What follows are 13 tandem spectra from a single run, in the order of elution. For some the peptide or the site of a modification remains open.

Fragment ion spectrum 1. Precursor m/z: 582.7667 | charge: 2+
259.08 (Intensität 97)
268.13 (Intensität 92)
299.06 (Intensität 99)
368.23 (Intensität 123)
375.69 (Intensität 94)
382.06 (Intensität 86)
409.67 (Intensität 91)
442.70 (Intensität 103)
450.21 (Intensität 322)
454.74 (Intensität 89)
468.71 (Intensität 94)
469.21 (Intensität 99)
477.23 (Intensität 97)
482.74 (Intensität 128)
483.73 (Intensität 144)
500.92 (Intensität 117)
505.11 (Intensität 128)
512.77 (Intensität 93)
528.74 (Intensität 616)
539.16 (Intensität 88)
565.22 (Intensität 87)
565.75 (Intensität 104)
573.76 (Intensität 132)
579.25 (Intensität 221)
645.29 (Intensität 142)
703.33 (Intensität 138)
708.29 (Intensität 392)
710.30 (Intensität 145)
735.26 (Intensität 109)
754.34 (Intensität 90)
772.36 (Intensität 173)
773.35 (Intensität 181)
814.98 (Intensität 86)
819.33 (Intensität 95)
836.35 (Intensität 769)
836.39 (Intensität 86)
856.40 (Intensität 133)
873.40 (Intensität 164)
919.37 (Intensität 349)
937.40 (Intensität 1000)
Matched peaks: y3 +M(+15.99)QR = 450.21, y4 +E = 579.25, y5 +E = 708.29, y6 +Q = 836.35, y7 +T = 937.40, y7^2 = 469.21, y6-CH4SO = 772.36, y6-NH3 = 819.33, y6-H2O^2 = 409.67, y7-CH4SO = 873.40, parent-H2O^2 = 573.76
Hits:
1) NLTQEEM(+15.99)QR - almost certain
Explained intensity: 47% | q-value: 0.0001

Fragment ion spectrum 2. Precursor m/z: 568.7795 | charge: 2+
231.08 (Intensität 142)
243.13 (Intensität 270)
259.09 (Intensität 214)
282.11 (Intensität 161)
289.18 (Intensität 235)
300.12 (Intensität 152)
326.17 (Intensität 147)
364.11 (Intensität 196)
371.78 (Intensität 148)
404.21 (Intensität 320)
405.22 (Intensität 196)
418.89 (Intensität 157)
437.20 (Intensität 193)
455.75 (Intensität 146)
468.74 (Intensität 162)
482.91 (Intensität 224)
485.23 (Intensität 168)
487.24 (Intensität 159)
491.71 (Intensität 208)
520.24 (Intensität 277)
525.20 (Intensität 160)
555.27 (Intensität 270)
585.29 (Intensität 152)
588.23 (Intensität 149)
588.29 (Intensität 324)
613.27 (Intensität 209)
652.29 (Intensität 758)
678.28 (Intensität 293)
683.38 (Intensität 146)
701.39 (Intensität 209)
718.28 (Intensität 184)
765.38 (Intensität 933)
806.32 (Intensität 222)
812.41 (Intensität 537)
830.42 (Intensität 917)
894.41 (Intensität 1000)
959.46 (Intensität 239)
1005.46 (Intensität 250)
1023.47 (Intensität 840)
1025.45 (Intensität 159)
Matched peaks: y3 +AAK = 289.18, y4 +D = 404.21, y6 +TM(+15.99) = 652.29, y7 +L = 765.38, y8 +E = 894.41, y9 +E = 1023.47, b2 +LE = 243.13, y5-CH4SO = 487.24, y6-CH4SO = 588.29, y8-CH4SO = 830.42, y9-CH4SO = 959.46, y9-H2O = 1005.46, int(TM(+15.99)D) = 364.11
Hits:
1) LEELTM(+15.99)DAAK - almost certain
Explained intensity: 54% | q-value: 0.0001

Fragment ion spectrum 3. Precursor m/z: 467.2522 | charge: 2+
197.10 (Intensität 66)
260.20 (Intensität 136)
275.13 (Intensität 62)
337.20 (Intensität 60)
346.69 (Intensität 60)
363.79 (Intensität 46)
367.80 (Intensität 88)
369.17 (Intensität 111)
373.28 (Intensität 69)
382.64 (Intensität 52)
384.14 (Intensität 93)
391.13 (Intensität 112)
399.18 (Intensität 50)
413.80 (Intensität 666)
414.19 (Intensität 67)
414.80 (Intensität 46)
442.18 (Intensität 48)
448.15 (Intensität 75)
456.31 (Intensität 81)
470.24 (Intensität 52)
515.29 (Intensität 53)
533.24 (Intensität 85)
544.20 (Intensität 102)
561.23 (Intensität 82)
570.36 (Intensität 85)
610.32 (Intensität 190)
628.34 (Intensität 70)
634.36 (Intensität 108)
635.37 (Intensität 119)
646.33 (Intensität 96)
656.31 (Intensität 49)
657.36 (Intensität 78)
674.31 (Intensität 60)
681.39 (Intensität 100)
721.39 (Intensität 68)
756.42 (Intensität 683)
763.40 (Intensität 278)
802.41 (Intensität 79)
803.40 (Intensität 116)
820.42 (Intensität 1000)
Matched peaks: y2 +LK = 260.20, y3 +I = 373.28, y5 +NM(+15.99) = 634.36, y6 +E = 763.40, y7 +G = 820.42, b4 = 414.19, b5 +M(+15.99) = 561.23, b6 +I = 674.31, y5-CH4SO = 570.36, y7-CH4SO = 756.42, y7-H2O = 802.41, y7-NH3 = 803.40, b5-NH3 = 544.20, b6-CH4SO = 610.32, b6-H2O = 656.31, a5 = 533.24, int(GENM(+15.99)) = 448.15
Hits:
1) LGENM(+15.99)ILK - highly likely
Explained intensity: 59% | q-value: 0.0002

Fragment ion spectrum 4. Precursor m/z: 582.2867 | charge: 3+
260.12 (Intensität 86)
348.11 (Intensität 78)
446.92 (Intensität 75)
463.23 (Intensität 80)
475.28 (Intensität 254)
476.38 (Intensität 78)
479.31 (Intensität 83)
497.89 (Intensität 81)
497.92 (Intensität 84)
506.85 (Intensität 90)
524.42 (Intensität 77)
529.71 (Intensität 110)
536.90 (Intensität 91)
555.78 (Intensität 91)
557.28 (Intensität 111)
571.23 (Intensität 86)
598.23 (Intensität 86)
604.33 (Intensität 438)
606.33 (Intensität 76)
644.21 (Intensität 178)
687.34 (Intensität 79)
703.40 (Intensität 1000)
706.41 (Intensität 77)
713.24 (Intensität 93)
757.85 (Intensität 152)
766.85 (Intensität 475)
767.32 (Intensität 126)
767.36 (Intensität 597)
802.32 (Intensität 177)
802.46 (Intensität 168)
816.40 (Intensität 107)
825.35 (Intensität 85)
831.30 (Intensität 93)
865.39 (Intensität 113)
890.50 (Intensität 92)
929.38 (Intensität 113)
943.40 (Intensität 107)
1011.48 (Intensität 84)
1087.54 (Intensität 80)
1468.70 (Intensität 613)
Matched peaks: y4 = 475.28, y5 +E = 604.33, y6 +V = 703.40, y7 +V = 802.46, y13^2 = 766.85, y14^2 +V = 816.40, b8 = 943.40, y13-CH4SO = 1468.70, y13-H2O^2 = 757.85, int(PHM(+15.99)DM(+15.99)) = 644.21, y13^2 13C = 767.36
Hits:
1) LVPHM(+15.99)DM(+15.99)SVVETQVK - highly likely
Explained intensity: 60% | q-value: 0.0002

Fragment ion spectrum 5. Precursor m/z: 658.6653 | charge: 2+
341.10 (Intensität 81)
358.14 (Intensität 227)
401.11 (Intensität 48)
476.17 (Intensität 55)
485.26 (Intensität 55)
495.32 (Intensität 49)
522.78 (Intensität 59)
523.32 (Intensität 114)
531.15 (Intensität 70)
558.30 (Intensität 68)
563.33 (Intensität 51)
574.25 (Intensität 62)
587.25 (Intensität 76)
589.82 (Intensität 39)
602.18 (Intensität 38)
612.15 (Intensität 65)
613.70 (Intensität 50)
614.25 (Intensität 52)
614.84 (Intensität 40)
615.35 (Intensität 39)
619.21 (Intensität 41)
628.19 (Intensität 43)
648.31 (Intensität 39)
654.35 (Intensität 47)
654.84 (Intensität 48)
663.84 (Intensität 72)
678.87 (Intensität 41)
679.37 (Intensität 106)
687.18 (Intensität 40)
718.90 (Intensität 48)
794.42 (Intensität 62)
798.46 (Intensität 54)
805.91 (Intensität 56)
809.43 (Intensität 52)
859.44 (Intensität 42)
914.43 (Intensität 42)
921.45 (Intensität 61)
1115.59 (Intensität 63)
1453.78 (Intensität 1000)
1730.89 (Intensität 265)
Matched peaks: none
Hits: not identified

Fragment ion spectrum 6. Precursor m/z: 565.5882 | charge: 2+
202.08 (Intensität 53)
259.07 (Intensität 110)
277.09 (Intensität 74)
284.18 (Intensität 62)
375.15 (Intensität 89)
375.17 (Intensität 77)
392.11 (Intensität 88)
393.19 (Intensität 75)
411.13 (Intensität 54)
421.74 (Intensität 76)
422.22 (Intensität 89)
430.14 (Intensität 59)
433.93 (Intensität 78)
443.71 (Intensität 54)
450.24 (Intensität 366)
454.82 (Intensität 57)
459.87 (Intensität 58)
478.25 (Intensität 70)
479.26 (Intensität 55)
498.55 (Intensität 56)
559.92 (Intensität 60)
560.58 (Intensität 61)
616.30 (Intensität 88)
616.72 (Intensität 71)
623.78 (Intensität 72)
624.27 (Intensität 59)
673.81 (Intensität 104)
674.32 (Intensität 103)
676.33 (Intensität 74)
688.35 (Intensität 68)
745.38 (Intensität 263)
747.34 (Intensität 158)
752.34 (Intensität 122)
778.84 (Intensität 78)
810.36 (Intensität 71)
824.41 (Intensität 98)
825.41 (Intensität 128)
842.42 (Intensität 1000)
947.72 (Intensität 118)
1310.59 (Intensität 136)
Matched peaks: none
Hits: no peptide assigned

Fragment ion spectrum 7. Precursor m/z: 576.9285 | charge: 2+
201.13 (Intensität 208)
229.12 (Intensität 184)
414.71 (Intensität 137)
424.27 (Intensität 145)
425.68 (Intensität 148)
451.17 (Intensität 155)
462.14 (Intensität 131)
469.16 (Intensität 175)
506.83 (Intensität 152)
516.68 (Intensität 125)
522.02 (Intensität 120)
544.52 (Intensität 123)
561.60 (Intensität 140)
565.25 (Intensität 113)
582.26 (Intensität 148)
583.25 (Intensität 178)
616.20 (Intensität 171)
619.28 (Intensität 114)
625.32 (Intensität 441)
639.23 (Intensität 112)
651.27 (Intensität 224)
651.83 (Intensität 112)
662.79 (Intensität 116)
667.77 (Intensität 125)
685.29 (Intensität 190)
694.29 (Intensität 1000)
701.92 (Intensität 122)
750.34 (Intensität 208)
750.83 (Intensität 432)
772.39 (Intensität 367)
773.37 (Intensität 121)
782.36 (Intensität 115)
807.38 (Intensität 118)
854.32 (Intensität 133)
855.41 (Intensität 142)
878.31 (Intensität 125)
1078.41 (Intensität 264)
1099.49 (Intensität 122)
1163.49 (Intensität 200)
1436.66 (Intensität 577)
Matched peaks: none
Hits: unknown

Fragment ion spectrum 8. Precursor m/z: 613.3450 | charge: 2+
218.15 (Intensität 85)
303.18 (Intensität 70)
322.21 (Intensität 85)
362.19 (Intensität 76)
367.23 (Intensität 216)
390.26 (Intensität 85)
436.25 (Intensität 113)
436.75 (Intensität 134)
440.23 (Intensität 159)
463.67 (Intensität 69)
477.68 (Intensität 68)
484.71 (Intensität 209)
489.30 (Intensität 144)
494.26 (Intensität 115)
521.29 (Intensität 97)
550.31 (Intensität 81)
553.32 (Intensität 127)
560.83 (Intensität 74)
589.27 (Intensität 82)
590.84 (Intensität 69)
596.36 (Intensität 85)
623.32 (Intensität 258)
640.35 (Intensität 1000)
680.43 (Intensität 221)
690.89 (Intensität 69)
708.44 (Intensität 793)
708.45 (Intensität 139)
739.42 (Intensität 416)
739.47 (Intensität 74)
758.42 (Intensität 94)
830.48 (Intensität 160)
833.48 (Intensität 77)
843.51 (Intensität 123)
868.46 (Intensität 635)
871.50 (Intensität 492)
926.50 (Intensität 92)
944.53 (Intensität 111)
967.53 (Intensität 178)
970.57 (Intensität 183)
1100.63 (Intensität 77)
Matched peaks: none
Hits: not identified

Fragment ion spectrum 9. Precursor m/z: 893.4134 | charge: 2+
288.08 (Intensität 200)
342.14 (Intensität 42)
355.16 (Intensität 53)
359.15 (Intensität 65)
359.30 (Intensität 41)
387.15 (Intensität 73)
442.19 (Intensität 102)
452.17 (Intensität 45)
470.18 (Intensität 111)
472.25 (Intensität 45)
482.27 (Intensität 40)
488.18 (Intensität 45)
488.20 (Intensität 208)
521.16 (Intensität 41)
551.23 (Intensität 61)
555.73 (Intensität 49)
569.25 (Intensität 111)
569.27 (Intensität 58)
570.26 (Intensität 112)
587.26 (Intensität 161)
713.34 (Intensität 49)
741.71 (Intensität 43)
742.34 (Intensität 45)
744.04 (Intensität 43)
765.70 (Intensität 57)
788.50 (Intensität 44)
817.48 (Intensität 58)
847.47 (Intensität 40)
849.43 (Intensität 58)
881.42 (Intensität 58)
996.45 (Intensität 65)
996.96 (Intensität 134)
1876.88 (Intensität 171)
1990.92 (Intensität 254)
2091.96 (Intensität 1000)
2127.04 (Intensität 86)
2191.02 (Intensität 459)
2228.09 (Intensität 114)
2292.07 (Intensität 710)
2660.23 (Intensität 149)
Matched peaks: none
Hits: no peptide assigned

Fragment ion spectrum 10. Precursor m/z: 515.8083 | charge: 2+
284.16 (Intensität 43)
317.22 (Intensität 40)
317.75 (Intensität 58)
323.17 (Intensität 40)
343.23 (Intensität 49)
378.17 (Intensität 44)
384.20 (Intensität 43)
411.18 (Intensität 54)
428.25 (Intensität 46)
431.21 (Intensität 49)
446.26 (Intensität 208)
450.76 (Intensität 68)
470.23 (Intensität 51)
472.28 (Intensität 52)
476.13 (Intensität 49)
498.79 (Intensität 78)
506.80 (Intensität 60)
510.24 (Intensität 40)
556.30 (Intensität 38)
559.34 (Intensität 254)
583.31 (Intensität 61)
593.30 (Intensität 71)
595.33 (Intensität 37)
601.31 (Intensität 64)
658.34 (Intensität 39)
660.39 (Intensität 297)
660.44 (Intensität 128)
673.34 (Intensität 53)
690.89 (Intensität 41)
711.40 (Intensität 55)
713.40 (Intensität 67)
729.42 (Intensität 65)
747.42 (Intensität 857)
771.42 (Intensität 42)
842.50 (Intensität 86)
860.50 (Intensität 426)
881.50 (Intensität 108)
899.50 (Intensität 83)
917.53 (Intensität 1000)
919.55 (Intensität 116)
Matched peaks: y3 +GLK = 317.22, y4 +E = 446.26, y5 +L = 559.34, y6 +T = 660.39, y7 +S = 747.42, y8 +L = 860.50, y9 +G = 917.53, b5 = 472.28, b8 +LEG = 771.42, y4-H2O = 428.25, y7-H2O = 729.42, y8-H2O = 842.50, y9-H2O = 899.50, parent-H2O^2 = 506.80
Hits:
1) LGLSTLEGLK - almost certain
Explained intensity: 69% | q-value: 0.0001

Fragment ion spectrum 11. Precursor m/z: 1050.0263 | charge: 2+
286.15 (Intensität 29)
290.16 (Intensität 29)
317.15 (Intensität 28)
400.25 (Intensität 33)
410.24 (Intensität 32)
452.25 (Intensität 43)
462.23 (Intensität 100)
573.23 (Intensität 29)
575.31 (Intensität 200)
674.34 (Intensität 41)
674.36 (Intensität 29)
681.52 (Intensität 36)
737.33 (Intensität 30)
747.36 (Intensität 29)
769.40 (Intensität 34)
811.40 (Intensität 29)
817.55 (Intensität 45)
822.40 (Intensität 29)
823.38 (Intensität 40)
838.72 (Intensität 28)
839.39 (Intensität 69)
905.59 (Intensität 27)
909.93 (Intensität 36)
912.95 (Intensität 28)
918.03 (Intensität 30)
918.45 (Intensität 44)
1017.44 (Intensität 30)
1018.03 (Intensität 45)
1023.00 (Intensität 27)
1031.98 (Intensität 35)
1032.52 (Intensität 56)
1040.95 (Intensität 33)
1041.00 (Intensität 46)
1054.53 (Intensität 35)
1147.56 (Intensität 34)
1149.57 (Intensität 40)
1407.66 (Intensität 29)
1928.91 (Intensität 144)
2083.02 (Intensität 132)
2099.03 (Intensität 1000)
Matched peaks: y3 +WEK = 462.23, y4 +L = 575.31, y7 +DEV = 918.45, y9 +TQ = 1147.56, y11 +M(+15.99)L = 1407.66, y16 = 1928.91, b8 = 839.39, b5-H2O = 410.24, b7-H2O = 674.34, a8 = 811.40, parent-H2O^2 = 1041.00, parent = 2099.03
Hits:
1) AVIGSTYM(+15.99)LTQDEVLWEK - highly likely
Explained intensity: 63% | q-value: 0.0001

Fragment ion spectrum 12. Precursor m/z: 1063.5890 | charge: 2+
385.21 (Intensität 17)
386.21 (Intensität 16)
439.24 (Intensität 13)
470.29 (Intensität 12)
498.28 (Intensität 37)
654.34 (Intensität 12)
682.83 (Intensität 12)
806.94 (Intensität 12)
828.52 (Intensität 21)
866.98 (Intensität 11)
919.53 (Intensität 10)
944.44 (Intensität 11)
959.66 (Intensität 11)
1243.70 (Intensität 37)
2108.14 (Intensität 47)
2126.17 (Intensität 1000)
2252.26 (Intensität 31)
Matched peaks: y7 = 828.52, y12 = 1243.70, b4 = 385.21, b5 +I = 498.28, y18-NH3^2 = 919.53, parent = 2126.17
Hits:
1) AAELIANSLATAGDGLIELRK - about even

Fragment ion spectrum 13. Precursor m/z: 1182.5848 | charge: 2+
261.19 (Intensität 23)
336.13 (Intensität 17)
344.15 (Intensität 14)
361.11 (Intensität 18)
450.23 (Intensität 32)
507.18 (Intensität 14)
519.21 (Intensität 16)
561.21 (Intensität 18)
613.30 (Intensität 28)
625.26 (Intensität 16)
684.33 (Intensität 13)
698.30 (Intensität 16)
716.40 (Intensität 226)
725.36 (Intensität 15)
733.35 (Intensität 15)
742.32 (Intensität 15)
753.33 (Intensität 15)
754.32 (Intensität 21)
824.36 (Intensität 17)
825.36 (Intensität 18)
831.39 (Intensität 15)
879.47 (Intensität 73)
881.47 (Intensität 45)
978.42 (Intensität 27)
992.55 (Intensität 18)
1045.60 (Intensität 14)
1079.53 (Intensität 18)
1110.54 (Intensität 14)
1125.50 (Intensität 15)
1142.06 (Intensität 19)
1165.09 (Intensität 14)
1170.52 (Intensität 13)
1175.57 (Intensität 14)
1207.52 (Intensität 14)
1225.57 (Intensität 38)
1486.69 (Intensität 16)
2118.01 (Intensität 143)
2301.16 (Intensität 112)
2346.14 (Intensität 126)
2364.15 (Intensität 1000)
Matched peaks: y6 = 716.40, y7 +Y = 879.47, y8 +I = 992.55, y20 = 2118.01, b6 = 625.26, b8 +AG = 753.33, b9 +A = 824.36, b13 = 1225.57, b11-H2O = 978.42, b13-H2O = 1207.52, b9 13C = 825.36
Hits:
1) FVSGSM(+15.99)AGATAQTFIYPMEVLK - highly likely
Explained intensity: 26% | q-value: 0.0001

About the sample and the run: The sample was taken from Bos taurus. Protease: trypsin. Acquired on timsTOF Pro.